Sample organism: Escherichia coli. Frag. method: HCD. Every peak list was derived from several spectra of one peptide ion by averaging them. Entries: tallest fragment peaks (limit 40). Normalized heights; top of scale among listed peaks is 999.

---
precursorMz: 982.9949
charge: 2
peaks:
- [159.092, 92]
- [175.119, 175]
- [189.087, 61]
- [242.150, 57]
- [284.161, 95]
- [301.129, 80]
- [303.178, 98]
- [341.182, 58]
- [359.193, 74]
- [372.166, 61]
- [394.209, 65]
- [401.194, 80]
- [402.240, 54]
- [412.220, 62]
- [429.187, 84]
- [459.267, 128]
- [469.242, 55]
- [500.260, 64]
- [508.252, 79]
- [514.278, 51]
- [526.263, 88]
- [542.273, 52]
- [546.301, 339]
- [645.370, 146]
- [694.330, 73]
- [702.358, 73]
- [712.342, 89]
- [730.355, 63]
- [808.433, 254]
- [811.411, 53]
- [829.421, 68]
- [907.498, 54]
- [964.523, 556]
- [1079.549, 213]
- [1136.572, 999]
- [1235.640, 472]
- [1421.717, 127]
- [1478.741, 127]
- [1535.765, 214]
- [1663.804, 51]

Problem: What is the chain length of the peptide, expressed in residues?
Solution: The peptide is 20 residues long.

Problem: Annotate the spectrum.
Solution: 175.12: y1 +R | 303.18: y2 +Q | 459.27: y4 +GV | 546.30: y5 +S | 645.37: y6 +V | 808.43: y7 +Y | 907.50: y8 +V | 964.52: y9 +G | 1079.55: y10 +N(deam) | 1136.57: y11 +G | 1235.64: y12 +V | 1421.72: y13 +W | 1478.74: y14 +G | 1535.77: y15 +G | 189.09: b2 +ST | 359.19: b4 +LG | 730.36: b8 | 829.42: b9 +V | 702.36: y13-H2O++ | 284.16: b3-H2O | 341.18: b4-H2O | 412.22: b5-H2O | 469.24: b6-H2O | 526.26: b7-H2O | 712.34: b8-H2O | 811.41: b9-H2O | 242.15: int(LGA) | 301.13: int(GGW) | 372.17: int(AGGW) | 159.09: immonium W

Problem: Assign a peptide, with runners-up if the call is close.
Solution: STLGAGGWVGN(deam)GVYVSGVQR, 0.99

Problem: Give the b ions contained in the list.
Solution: b2, b4, b8 and b9.